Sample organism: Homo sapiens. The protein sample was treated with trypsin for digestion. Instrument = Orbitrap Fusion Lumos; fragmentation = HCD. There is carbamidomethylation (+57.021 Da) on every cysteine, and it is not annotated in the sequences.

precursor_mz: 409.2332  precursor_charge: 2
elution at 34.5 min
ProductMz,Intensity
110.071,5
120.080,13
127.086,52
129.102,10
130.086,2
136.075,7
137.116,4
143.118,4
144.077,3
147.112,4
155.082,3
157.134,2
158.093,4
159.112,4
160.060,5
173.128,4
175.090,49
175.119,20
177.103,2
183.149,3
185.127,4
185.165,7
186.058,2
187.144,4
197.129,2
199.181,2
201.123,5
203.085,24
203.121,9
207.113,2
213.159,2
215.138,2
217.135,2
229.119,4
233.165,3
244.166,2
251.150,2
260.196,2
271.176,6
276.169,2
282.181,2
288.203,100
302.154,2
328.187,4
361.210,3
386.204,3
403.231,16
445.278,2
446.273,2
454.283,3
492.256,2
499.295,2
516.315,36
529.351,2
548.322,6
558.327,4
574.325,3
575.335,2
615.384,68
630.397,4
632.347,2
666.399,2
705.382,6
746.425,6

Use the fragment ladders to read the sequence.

At charge 2+, a precursor m/z of 409.2332 gives a neutral mass of 816.452 Da.

We read the y series from the C-terminus, starting from water plus a proton (19.018):
y1 175.119: +156.101 = R
y2 288.203: +113.084 = L/I
y3 403.231: +115.028 = D
y4 516.315: +113.084 = L/I
y5 615.384: +99.069 = V
y6 746.425: +131.041 = M
From the end of the y ladder to the whole peptide (MH+): 71.03 = A

b series, read from the N-terminus, starting from a proton (1.007):
b2 203.085: +202.078 = a gap consistent with A + M, or D + S, or T + T
b3 302.154: +99.069 = V

For the matched peptide, AMVLDLR, the calculated mass is 816.453 Da. These steps cannot tell L from I.

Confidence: almost certain
Peaks accounted for:
y1-NH3: 158.093
a2: 175.090
y1: 175.119
internal VL-CO: 185.165
internal LD-CO: 201.123
b2: 203.085
internal VL: 213.159
internal LD: 229.119
y2-NH3: 271.176
y2: 288.203
b3: 302.154
internal VLD: 328.187
y3-NH3: 386.204
y3: 403.231
y4: 516.315
y5: 615.384
y6: 746.425